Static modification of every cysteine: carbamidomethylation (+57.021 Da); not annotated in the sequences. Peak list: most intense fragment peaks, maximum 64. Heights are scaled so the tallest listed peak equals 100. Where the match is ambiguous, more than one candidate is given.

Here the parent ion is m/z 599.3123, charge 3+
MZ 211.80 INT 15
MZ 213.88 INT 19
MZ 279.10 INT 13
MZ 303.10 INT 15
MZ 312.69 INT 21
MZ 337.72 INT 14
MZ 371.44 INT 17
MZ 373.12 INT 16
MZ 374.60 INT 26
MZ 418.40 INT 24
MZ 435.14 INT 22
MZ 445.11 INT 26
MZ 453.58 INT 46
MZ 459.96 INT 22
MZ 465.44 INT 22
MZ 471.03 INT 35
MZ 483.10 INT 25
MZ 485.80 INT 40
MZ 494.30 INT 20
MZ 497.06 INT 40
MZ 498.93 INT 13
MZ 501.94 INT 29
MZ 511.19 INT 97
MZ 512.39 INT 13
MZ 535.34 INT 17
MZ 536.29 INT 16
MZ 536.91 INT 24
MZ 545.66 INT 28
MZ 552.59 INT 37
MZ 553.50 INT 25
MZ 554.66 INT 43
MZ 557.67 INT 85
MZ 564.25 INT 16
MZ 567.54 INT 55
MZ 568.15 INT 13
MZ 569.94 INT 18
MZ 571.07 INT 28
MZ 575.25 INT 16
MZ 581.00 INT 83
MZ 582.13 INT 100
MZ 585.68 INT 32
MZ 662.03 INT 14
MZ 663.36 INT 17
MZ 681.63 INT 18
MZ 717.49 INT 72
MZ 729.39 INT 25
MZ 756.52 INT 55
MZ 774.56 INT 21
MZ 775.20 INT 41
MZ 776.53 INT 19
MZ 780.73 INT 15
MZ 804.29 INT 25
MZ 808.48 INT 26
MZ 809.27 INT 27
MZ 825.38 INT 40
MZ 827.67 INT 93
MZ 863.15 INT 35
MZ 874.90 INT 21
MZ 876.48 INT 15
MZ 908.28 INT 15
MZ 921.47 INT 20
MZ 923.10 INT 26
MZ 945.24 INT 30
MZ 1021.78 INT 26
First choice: AAAASNHEVGLLDETVAK
Match confidence: confident, 99%
Runners-up: none found
Elemental formula: C76H126N22O28
Calculated monoisotopic mass: 1794.9112 Da
Mass error: +2.2 ppm
Order taken from the database: S5-V9, D13-A17
Annotated peaks:
662.03,y(6)
775.20,y(7)
945.24,y(9)
756.52,y(14)++
827.67,y(16)++
863.15,y(17)++
213.88,b(3)
908.28,b(10)
511.19,b(11)++
567.54,b(12)++
825.38,b(17)++

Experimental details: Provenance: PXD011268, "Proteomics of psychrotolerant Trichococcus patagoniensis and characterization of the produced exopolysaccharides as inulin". The sample derives from Trichococcus patagoniensis. Sample details: strain: DSM 18806T; material: cells; treatment: growth at 30 °C; extract: French press lysate, in-gel tryptic digest; fraction: gel slice b. Digestion of the proteins employed trypsin. Instrument: LTQ Orbitrap, CID. Fragment m/z values are accurate only to about 0.5.